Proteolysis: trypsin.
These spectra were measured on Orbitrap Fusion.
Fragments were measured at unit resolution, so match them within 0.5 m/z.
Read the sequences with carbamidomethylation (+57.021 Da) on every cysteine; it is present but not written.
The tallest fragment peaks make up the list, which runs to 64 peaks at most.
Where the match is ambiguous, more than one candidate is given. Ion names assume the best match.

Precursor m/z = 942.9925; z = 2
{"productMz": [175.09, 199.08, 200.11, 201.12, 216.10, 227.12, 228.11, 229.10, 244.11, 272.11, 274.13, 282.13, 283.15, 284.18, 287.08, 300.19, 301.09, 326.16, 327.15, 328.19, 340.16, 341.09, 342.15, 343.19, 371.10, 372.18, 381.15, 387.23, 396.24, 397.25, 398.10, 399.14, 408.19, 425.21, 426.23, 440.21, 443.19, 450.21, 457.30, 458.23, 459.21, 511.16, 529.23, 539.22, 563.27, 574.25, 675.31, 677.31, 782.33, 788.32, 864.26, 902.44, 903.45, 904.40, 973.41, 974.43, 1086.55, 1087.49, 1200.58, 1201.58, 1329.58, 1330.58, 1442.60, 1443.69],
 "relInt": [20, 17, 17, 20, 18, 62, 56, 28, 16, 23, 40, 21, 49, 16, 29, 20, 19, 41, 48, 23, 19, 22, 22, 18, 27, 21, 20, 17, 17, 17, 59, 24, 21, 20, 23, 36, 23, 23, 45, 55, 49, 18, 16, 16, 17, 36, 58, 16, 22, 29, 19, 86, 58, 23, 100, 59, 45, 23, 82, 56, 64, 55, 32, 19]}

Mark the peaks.
y1 at 175.09 | a2 at 200.11 | y2 at 274.13 | b3 at 342.15 | b4-H2O at 425.21 | b4-NH3 at 426.23 | b4 at 443.19 | b5-NH3 at 539.22 | y5 at 574.25 | y6 at 675.31 | b7-NH3 at 782.33 | y7 at 788.32 | y8 at 902.44 | y8 iso1 at 903.45 | y9 at 973.41 | y9 iso1 at 974.43 | y10 at 1086.55 | y10 iso1 at 1087.49 | y11 at 1200.58 | y11 iso1 at 1201.58 | y12 at 1329.58 | y12 iso1 at 1330.58 | y13 at 1442.60 | y13 iso1 at 1443.69

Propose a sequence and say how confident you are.
* LNNTLENLANLTGNEVR (prob. 0.99)

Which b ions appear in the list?
b3 and b4.

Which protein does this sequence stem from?
TPM domain-containing protein (Tery_0033, Q11AC1), residues 69 to 85.